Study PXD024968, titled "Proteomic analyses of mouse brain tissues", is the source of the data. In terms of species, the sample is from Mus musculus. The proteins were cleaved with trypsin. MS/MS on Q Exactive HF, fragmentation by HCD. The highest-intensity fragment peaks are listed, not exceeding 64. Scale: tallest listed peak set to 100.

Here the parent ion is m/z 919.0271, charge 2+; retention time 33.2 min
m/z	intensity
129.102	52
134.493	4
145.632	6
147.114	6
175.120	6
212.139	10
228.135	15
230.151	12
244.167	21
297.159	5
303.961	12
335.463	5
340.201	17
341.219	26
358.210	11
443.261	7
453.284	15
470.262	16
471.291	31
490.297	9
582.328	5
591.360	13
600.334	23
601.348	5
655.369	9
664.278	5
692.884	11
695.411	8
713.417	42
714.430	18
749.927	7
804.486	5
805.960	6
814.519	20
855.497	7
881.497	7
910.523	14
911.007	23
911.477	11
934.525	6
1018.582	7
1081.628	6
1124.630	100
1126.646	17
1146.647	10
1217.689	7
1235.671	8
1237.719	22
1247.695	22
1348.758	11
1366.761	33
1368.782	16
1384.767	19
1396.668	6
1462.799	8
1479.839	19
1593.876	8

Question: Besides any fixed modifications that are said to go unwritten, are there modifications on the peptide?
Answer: No, nothing to report.

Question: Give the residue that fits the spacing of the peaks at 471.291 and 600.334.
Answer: They sit 129.043 apart, and that matches glutamate (E) (residue mass 129.043).

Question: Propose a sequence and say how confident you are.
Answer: AGTKIELPATVTGKPEPK
Estimated confidence: 99%

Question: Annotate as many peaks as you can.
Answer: 1124.630 = y11, 129.102 = y1-H2O, 713.417 = b7, 1366.761 = y13, 471.291 = b5, 600.334 = b6, 1237.719 = y12, 244.167 = y2, 1479.839 = y14, 340.201 = b4-H2O, 470.262 = y4, 453.284 = b5-H2O, 910.523 = precursor-NH3²⁺, 230.151 = internal TK, 1348.758 = y13-H2O, 358.210 = b4, 212.139 = internal TK-H2O, 655.369 = y6, 695.411 = b7-H2O, 1593.876 = b16, 1462.799 = y14-NH3, 855.497 = y8, 881.497 = b9, 1081.628 = b11, 147.114 = y1, 804.486 = y15²⁺, 582.328 = b6-H2O